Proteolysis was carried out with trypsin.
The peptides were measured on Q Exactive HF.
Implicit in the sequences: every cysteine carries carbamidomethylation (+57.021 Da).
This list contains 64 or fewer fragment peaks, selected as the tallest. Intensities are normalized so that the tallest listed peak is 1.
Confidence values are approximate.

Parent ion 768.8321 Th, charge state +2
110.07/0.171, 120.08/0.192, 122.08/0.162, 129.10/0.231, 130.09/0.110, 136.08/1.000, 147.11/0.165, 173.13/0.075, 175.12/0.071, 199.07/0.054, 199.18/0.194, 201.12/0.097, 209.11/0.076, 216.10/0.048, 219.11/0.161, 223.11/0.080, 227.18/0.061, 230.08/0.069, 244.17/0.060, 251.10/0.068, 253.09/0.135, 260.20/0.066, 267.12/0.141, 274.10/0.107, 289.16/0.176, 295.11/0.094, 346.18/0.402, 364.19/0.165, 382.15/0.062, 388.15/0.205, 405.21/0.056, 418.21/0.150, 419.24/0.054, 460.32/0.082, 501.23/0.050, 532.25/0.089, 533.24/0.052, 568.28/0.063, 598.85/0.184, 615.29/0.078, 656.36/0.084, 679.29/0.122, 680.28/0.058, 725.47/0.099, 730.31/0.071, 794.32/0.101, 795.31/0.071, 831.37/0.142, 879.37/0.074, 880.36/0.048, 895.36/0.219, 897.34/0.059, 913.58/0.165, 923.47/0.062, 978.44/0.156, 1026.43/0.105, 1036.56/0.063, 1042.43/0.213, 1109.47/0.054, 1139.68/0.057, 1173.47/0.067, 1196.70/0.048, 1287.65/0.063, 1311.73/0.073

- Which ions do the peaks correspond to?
  120.08: F immonium, 136.08: Y immonium, 173.13: a2, 175.12: y1, 201.12: b2, 267.12: int YM-28, 289.16: y3, 295.11: int YM, 346.18: b3-18, 364.19: b3, 382.15: int SYM, 418.21: y4, 532.25: y5, 615.29: y6-64, 679.29: y6, 794.32: y7, 831.37: y8-64, 895.36: y8, 978.44: y9-64, 1042.43: y9, 1109.47: y10-64, 1173.47: y10

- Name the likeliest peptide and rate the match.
  LSYMFTDM(ox)NEGGR (prob. 99%)

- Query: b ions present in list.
  b2 and b3.

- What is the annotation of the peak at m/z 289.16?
  The signal at m/z 289.16 corresponds to y3, namely the last 3 residues (GGR), charge 1+.